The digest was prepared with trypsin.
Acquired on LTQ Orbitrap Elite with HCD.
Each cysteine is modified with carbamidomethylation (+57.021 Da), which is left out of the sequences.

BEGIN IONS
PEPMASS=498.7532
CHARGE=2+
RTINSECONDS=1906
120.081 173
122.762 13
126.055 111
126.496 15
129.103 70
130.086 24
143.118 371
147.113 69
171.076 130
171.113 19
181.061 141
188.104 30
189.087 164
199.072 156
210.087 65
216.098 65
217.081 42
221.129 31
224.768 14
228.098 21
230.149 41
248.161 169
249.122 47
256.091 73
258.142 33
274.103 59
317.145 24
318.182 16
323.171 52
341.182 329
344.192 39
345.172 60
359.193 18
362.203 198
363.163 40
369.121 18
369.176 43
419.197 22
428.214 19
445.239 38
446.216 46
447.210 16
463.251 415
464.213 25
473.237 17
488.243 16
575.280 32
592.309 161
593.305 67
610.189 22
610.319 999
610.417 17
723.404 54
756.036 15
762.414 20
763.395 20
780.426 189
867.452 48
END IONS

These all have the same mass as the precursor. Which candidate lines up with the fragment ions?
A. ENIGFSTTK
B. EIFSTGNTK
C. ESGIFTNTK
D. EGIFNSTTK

Answer: C, ESGIFTNTK. In terms of matched b and y ions, the counts are 3 for A, 4 for B, 10 for C and 3 for D.

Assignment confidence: 99%
Marked peaks:
y1	147.113
y2	248.161
y3	362.203
y4	463.251
y5	610.319
y6	723.404
y7	780.426
y8	867.452
b2	217.081
b3	274.103
y1-H2O	129.103
y1-NH3	130.086
y2-H2O	230.149
y3-H2O	344.192
y4-H2O	445.239
y5-H2O	592.309
y7-H2O	762.414
y7-NH3	763.395
b2-H2O	199.072
b3-H2O	256.091
b4-H2O	369.176
a2	189.087
GI-CO internal	143.118
GI internal	171.113
TN-CO internal	188.104
TN internal	216.098
FT-CO internal	221.129
FT internal	249.122
TNT internal	317.145
GIF internal	318.182
FTN internal	363.163
FTNT internal	464.213
immonium F	120.081